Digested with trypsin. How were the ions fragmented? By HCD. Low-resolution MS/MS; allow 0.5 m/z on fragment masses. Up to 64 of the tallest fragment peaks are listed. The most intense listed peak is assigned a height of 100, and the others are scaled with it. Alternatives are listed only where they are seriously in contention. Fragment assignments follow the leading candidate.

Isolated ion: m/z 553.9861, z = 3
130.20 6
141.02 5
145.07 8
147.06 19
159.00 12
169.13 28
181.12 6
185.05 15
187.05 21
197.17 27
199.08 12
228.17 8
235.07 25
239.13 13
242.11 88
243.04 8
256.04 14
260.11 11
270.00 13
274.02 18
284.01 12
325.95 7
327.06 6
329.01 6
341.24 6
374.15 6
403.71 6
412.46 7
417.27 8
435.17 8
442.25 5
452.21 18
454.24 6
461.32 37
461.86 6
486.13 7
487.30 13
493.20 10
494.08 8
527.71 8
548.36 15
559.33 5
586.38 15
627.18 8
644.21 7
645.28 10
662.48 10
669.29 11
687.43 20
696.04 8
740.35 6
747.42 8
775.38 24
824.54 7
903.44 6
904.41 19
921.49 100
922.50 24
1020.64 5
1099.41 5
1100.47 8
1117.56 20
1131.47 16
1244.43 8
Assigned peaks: y1 +K = 147.06 | y2 +L = 260.11 | y3 +N = 374.15 | y4 +L = 487.30 | y5 +V = 586.38 | y6 +T = 687.43 | y7 +H = 824.54 | y8 +P = 921.49 | y8(2+) = 461.32 | y9 +V = 1020.64 | y10 +P = 1117.56 | y10(2+) = 559.33 | y13(2+) +GES = 696.04 | y6-18 = 669.29 | y7-18(2+) = 403.71 | y8-18(2+) = 452.21 | a2 or y2-18 = 242.11 | y8+i = 922.50
Candidates: {"[Carbamidomethyl]-VLGESPVPHTVLNLK": 0.70, "another sequence or form": 0.30}